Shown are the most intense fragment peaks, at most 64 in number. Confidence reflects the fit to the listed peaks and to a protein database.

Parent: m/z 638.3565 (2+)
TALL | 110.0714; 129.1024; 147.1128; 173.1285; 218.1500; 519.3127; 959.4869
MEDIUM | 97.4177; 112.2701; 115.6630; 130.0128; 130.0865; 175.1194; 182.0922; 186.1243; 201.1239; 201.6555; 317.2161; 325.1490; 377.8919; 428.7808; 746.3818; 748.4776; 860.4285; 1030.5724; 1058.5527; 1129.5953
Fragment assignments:
y1	147.1128
y2	218.1500
y3	317.2161
b6	746.3818
b7	860.4285
b8	959.4869
b9	1058.5527
b10	1129.5953
y1-H2O	129.1024
y1-NH3	130.0865
y2-NH3	201.1239
y9-H2O	1030.5724
Candidate: AREFLENVVAK
Conf.: firm
Molecular formula: C57H94N16O17
Mass error: +0.1 ppm
Explained intensity: 55%
Cleavages seen: 5 of 10
Stretches of unproven order: A1-E6

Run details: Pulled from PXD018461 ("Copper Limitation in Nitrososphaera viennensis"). Organism(s): Nitrososphaera viennensis EN76. Experimental condition: strain: EN76; material: cells; treatment: copper limitation (TETA chelator); time: 13 days; extract: TRIzol protein extract. Digestion of the proteins employed trypsin. Mass spectrometer used: Q Exactive Plus. Processing: isotope clusters collapsed and converted to charge 1; other peaks left as measured.